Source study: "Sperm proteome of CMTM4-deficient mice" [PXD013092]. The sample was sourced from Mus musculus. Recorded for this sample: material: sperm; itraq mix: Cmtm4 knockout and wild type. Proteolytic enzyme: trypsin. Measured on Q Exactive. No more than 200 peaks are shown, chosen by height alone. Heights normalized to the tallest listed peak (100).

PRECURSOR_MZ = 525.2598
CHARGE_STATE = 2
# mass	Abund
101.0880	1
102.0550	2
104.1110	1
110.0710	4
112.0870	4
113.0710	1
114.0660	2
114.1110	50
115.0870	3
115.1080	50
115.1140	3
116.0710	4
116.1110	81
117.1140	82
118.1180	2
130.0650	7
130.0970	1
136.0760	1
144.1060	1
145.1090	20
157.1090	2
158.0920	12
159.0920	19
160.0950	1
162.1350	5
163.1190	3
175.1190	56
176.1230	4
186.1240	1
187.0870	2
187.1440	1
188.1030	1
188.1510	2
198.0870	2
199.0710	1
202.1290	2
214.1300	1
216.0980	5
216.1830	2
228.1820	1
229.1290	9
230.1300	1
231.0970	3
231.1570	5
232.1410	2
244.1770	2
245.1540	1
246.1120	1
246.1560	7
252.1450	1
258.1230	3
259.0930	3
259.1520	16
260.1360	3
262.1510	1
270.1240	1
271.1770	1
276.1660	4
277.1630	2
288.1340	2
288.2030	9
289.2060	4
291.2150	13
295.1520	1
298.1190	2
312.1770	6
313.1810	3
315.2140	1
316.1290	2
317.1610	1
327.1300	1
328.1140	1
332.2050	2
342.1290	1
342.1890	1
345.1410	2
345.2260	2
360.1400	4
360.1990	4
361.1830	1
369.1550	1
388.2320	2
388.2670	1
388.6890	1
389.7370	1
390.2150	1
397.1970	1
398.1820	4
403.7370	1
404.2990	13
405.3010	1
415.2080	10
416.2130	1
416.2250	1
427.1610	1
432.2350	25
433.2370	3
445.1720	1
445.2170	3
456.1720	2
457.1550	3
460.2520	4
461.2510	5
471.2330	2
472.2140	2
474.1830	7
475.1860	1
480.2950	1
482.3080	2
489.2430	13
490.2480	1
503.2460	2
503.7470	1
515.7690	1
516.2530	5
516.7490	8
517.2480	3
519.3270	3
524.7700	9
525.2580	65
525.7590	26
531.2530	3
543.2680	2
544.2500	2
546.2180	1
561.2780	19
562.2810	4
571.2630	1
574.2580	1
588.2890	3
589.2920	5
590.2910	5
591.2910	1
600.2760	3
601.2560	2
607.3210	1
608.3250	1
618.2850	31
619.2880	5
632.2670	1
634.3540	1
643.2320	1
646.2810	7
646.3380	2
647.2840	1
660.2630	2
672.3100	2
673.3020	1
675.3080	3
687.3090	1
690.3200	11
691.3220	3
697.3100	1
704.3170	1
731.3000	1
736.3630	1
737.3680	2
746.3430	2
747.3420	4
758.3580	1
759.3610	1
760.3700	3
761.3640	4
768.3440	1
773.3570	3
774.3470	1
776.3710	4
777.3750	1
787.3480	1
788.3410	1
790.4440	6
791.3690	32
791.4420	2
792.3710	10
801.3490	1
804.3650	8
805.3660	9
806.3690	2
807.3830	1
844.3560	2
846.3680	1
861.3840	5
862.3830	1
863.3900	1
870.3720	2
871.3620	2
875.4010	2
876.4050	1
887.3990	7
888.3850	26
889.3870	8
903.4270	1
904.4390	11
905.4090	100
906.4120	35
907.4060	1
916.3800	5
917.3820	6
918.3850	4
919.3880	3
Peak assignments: 175.1190 [y1], 246.1560 [y2], 432.2350 [y3], 561.2780 [y4], 690.3200 [y5], 791.3690 [y6], 259.1520 [b1], 360.1990 [b2], 489.2430 [b3], 618.2850 [b4], 804.3650 [b5], 875.4010 [b6], 157.1090 [y1-H2O], 158.0920 [y1-NH3], 229.1290 [y2-NH3], 415.2080 [y3-NH3], 543.2680 [y4-H2O], 544.2500 [y4-NH3], 672.3100 [y5-H2O], 773.3570 [y6-H2O], 774.3470 [y6-NH3], 342.1890 [b2-H2O], 471.2330 [b3-H2O], 472.2140 [b3-NH3], 600.2760 [b4-H2O], 601.2560 [b4-NH3], 231.1570 [a1], 332.2050 [a2], 461.2510 [a3], 590.2910 [a4], 776.3710 [a5], 516.2530 [parent-H2O(2+)], 516.7490 [parent-NH3(2+)], 525.2580 [parent(2+)], 230.1300 [int. WA-CO], 231.0970 [int. TE], 258.1230 [int. WA], 259.0930 [int. EE], 288.1340 [int. EW-CO], 298.1190 [int. EW-H2O], 316.1290 [int. EW], 342.1290 [int. TEE-H2O], 360.1400 [int. TEE], 427.1610 [int. EEW-H2O], 445.1720 [int. EEW], 546.2180 [int. TEEW], 102.0550 [Imm-E], 112.0870 [Imm-R-NH3], 159.0920 [Imm-W], 145.1090 [whole tag], 114.1110 [reporter ion], 115.1080 [reporter ion], 115.1140 [reporter ion], 116.1110 [reporter ion], 117.1140 [reporter ion], 118.1180 [reporter ion 13C], 160.0950 [Imm-W 13C], 176.1230 [y1 13C], 416.2130 [y3-NH3 13C], 433.2370 [y3 13C], 490.2480 [b3 13C], 517.2480 [parent-NH3(2+) 13C], 525.7590 [parent(2+) 13C], 562.2810 [y4 13C], 591.2910 [a4 13C], 619.2880 [b4 13C], 691.3220 [y5 13C], 777.3750 [a5 13C], 792.3710 [y6 13C], 876.4050 [b6 13C]
Peptide call: (itraq4)-NTEEWAR
P(correct): 99%
Modifications: an iTRAQ 4-plex tag on the N-terminus
Bond coverage: 6 of 6
Taxon: Mus musculus
Observed mass: 1048.505 Da